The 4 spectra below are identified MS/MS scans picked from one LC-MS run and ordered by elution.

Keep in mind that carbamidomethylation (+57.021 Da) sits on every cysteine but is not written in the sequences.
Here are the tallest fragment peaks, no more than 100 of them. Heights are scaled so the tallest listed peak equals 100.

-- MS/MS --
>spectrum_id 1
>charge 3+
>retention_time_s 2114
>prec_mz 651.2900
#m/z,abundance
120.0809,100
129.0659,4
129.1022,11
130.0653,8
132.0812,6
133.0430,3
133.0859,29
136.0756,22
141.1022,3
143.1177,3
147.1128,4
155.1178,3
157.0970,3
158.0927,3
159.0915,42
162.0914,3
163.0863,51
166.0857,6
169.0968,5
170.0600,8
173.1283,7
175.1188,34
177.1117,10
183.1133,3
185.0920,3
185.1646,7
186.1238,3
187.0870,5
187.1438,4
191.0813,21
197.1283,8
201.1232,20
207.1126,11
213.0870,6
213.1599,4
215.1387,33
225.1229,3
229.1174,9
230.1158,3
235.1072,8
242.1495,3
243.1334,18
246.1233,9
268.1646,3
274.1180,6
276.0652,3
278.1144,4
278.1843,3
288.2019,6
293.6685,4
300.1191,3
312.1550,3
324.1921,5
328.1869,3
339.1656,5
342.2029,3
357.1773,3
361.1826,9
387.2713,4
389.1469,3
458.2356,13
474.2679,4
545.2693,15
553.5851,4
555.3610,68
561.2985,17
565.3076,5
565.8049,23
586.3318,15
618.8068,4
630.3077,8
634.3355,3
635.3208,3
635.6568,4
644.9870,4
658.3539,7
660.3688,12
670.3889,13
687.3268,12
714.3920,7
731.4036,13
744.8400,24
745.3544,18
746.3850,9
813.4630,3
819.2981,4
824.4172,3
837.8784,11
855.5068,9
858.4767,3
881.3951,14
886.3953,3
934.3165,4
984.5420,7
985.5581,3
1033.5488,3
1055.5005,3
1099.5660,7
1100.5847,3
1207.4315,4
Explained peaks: {"imm. F": 120.0809, "imm. C(cam)": 133.0430, "int PA-CO": 141.1022, "y1-NH3": 158.0927, "imm. W": 159.0915, "a1": 163.0863, "int PA": 169.0968, "y1": 175.1188, "int DP-CO": 185.0920, "int VI-CO": 185.1646, "int GK": 186.1238, "b1": 191.0813, "int DP": 213.0870, "int VI": 213.1599, "int SW-CO": 246.1233, "int PAV": 268.1646, "int SW": 274.1180, "int CD": 276.0652, "b2": 278.1144, "y5^2+": 278.1843, "y2": 288.2019, "y3": 387.2713, "int SWD": 389.1469, "y5": 555.3610, "y11^2+": 630.3077, "y6": 670.3889, "y12^2+": 687.3268, "y13^2+": 744.8400, "y14^2+": 837.8784, "y8": 855.5068, "y15^2+": 881.3951, "y9": 984.5420, "y10": 1099.5660}
Suggested sequence: [Carbamyl]-FSWDNCDEGKDPAVIR (secure)
Calculated monoisotopic mass: 1950.8530 Da | Intensity explained: 49% | Protein match: Ganglioside GM2 activator (GM2A, P17900) | Residues: 34-49

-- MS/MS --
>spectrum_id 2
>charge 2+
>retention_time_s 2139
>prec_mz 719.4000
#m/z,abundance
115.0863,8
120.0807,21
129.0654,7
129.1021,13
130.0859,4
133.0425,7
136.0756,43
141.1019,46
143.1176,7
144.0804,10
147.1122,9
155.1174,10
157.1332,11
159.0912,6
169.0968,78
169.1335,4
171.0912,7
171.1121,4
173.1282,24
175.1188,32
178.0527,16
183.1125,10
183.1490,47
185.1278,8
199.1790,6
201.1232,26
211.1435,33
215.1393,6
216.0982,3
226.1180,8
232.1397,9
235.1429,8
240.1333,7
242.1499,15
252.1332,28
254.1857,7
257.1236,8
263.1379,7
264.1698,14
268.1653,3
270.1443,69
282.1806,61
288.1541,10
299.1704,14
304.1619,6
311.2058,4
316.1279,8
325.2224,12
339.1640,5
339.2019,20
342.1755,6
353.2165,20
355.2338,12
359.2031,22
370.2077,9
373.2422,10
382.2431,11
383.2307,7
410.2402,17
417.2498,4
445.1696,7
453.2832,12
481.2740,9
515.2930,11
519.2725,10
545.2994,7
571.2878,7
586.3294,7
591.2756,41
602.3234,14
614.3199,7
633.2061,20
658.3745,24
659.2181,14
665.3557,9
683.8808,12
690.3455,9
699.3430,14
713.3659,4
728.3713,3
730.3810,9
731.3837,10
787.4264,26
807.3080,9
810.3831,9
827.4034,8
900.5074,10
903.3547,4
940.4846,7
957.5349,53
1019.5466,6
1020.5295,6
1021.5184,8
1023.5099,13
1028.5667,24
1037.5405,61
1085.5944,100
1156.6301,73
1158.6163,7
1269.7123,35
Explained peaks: {"a2": 141.1019, "b2": 169.0968, "y1": 175.1188, "int LAG": 242.1499, "a3": 254.1857, "int AGAG": 257.1236, "b3-H2O": 264.1698, "b3": 282.1806, "int GAGL": 299.1704, "y2": 304.1619, "a4": 325.2224, "int PLAG": 339.2019, "b4": 353.2165, "int LQL": 355.2338, "a5": 382.2431, "b5": 410.2402, "y3": 417.2498, "a6": 453.2832, "b6": 481.2740, "y4": 545.2994, "y13^2+": 683.8808, "y6": 787.4264, "y7": 900.5074, "y8": 957.5349, "y9": 1028.5667, "y10": 1085.5944, "y11": 1156.6301, "y12": 1269.7123}
Suggested sequence: APLAGAGLELQLER (probable)
Calculated monoisotopic mass: 1436.7987 Da | Intensity explained: 44% | Protein match: Protein HEG homolog 1 (HEG1, Q9ULI3) | Residues: 45-58
Likely co-fragmented peptide: ISSIPLQGAFNYK, 2+, precursor 719.39. Ions: y1 147.1122, b2 201.1232, b3 288.1541, y4 571.2878, y6 699.3430, y7 827.4034, y8 940.4846, y9 1037.5405

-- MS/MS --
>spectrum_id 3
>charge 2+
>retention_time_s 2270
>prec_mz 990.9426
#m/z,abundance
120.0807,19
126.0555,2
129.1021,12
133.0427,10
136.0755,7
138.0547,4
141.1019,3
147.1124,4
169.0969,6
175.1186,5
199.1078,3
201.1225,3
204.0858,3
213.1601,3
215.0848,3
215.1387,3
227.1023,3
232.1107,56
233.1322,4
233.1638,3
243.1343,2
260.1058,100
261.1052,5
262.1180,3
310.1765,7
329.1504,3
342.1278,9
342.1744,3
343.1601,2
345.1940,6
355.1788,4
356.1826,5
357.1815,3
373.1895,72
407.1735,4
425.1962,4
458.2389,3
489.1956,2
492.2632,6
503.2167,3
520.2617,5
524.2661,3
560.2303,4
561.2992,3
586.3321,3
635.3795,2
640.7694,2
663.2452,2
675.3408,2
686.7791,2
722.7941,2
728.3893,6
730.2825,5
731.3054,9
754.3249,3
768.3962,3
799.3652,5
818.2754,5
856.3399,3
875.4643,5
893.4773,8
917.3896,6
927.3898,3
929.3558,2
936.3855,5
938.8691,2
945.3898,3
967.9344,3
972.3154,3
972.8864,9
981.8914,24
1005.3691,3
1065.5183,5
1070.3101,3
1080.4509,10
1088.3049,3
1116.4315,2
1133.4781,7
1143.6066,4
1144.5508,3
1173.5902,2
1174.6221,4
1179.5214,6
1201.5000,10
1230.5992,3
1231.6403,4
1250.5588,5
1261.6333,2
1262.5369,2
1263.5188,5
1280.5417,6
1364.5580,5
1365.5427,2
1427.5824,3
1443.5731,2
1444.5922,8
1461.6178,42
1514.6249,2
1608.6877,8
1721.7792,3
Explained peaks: {"imm. F": 120.0807, "a1": 133.0427, "imm. Y": 136.0755, "int VL": 213.1601, "a2": 232.1107, "b2": 260.1058, "y2": 329.1504, "a3": 345.1940, "b3-H2O": 355.1788, "b3": 373.1895, "a4": 492.2632, "b4": 520.2617, "y13-NH3^2+": 722.7941, "y13^2+": 731.3054, "y7": 799.3652, "y11": 1201.5000, "y12": 1364.5580, "y13-NH3": 1444.5922, "y13": 1461.6178, "y14": 1608.6877, "y15": 1721.7792}
Suggested sequence: CVLFPYGGCQGNGNKFY (probable)
Calculated monoisotopic mass: 1979.8658 Da | Intensity explained: 53% | Protein match: Protein AMBP (AMBP, P02760) | Residues: 312-328

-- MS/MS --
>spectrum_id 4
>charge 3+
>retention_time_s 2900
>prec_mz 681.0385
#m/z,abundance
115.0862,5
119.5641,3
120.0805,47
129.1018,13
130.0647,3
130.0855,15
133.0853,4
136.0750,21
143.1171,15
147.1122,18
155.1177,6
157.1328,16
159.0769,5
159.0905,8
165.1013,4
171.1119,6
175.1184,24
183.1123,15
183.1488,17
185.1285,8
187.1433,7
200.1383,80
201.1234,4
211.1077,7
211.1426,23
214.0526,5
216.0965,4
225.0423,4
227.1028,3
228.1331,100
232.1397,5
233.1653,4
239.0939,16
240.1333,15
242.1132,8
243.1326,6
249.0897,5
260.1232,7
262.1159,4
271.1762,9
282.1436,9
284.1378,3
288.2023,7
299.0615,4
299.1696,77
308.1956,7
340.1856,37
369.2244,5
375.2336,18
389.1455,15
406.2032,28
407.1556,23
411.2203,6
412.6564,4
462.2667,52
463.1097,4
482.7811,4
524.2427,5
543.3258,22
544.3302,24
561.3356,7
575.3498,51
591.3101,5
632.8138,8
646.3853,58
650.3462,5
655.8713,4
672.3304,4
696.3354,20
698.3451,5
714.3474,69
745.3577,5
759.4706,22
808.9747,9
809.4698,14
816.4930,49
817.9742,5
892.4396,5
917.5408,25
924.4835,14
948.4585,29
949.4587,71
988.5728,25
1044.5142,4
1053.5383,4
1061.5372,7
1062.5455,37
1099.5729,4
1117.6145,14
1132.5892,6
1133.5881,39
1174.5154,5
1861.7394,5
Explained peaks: {"b2": 159.0769, "y1": 175.1184, "b3-H2O": 242.1132, "b3": 260.1232, "y2-NH3": 271.1762, "y2": 288.2023, "int PPL": 308.1956, "int PLE": 340.1856, "y3": 375.2336, "b4-H2O": 389.1455, "b4": 407.1556, "int PLEA": 411.2203, "y4": 462.2667, "y5": 575.3498, "y6": 646.3853, "b7-CH4SO": 650.3462, "y13-NH3^2+": 655.8713, "b7-H2O": 696.3354, "b7": 714.3474, "y7": 759.4706, "y16-H2O^2+": 808.9747, "y16-NH3^2+": 809.4698, "y8": 816.4930, "y16^2+": 817.9742, "y9": 917.5408, "b9": 924.4835, "y10": 988.5728, "y11": 1117.6145}
Suggested sequence: TGTM[Oxidation]PPLPLEATGLALSSLR (secure)
Calculated monoisotopic mass: 2040.0925 Da | Intensity explained: 39% | Protein match: Monocyte differentiation antigen CD14 (CD14, P08571) | Residues: 129-148

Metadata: Sampled organism(s): Homo sapiens. Sample conditions: material: urine; clinical group: healthy; extract: protein fraction (ultrafiltration retentate, digested); fraction: fraction 3-5; method: LC-MS/MS, Q Exactive. For these spectra the fragmentation method was HCD.